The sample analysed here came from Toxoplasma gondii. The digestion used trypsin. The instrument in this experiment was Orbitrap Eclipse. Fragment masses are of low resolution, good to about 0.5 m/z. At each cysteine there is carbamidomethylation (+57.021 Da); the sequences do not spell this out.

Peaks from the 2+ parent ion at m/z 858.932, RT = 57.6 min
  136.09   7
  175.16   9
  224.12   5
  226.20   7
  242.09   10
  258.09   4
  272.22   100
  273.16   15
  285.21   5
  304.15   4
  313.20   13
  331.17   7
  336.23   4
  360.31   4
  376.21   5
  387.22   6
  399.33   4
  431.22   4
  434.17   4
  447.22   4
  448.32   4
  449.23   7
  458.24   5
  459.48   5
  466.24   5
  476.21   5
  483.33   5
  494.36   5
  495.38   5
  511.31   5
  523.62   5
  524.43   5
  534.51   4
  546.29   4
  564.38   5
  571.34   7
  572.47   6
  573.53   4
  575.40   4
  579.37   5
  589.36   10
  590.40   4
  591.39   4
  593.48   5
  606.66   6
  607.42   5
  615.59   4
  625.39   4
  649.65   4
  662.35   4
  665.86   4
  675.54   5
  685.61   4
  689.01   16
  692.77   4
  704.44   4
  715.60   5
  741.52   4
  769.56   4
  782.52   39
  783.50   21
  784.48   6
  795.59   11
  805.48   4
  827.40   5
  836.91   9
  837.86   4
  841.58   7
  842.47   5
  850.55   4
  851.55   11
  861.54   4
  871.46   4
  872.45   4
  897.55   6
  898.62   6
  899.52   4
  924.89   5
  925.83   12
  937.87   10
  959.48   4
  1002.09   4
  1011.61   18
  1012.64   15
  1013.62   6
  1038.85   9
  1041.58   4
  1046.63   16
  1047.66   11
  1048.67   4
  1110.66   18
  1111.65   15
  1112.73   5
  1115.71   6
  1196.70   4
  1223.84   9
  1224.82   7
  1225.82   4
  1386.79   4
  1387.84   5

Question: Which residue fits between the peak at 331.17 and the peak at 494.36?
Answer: The interval measures 163.19 and matches tyrosine (Y), residue mass 163.06.

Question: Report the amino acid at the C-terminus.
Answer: Arginine, i.e. R.

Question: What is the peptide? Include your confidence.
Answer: GTTAYLVNDPNAIDPR, probability 99%

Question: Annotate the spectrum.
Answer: 136.09 (immonium Y) | 175.16 (y(1)) | 242.09 (b(3)-H2O) | 272.22 (y(2)) | 313.20 (b(4)-H2O) | 331.17 (b(4)) | 387.22 (y(3)) | 466.24 (a(5)) | 476.21 (b(5)-H2O) | 483.33 (y(4)-NH3) | 494.36 (b(5)) | 571.34 (y(5)) | 579.37 (a(6)) | 589.36 (b(6)-H2O) | 607.42 (b(6)) | 782.52 (y(7)) | 783.50 (y(7)+i) | 897.55 (y(8)) | 1011.61 (y(9)) | 1110.66 (y(10)) | 1111.65 (y(10)+i) | 1223.84 (y(11)) | 1224.82 (y(11)+i) | 1386.79 (y(12))

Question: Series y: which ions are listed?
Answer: y1, y2, y3, y5, y7, y8, y9, y10, y11 and y12.

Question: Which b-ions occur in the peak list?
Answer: b4, b5 and b6.